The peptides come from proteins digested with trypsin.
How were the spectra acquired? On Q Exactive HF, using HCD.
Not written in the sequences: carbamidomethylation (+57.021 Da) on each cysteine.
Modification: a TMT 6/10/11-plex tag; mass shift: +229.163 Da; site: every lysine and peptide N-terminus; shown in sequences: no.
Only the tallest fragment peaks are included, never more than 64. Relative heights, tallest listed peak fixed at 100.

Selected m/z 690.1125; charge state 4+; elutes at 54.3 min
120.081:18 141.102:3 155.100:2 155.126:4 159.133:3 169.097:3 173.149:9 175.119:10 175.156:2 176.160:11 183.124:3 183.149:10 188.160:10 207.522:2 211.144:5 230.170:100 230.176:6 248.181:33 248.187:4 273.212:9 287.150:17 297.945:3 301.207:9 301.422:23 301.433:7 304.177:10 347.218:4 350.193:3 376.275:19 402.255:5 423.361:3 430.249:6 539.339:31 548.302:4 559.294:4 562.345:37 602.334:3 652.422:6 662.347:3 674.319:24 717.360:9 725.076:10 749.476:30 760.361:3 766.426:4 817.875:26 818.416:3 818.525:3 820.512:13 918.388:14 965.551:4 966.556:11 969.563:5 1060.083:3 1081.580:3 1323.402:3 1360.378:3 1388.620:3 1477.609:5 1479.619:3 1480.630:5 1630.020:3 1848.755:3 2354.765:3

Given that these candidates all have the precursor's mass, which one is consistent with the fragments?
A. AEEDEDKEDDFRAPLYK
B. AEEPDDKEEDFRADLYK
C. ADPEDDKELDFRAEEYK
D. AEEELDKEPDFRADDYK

Option A: AEEDEDKEDDFRAPLYK.

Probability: 0.99
Peaks accounted for: [(230.170, "intact tag"), (562.345, "y7 2+"), (539.339, "y2"), (749.476, "y4"), (817.875, "b10 2+"), (674.319, "b4"), (376.275, "y1"), (120.081, "immonium F"), (918.388, "b6"), (820.512, "y5"), (301.207, "b1"), (273.212, "a1"), (717.360, "internal-DEDK"), (652.422, "y3"), (430.249, "b2"), (402.255, "a2"), (559.294, "b3"), (602.334, "internal-EDK"), (760.361, "b9 2+")]